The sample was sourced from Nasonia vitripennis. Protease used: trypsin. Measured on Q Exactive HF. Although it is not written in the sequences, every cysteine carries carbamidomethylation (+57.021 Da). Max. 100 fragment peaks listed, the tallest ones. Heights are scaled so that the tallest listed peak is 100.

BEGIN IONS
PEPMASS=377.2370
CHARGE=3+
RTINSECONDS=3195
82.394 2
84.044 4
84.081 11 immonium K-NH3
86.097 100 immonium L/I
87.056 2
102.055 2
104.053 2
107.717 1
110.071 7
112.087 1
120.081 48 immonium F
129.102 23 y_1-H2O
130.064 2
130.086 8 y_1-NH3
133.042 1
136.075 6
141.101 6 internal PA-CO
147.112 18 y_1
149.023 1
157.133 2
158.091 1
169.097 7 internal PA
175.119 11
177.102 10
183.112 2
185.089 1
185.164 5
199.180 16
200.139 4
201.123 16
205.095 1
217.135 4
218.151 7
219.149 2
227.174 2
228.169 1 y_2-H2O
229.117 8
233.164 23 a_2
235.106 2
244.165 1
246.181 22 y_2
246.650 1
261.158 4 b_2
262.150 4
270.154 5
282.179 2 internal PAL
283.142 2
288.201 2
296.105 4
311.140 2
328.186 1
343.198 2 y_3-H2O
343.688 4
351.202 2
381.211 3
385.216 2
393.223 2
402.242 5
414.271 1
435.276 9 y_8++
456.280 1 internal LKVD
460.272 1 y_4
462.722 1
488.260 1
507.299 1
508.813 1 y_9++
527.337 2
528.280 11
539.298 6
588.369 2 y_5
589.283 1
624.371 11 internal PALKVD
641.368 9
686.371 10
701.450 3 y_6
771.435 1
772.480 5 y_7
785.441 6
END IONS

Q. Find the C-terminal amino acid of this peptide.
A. Lysine, written K.

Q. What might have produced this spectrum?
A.
1. IFPALKVDVK (prob. 0.99)
Probably mixed in: LDIVFHNIR/3 at m/z 376.22, with 175.119 [y_1]; 229.117 [b_2]; 288.201 [y_2]; 402.242 [y_3]; 539.298 [y_4]; 686.371 [y_5]; 785.441 [y_6]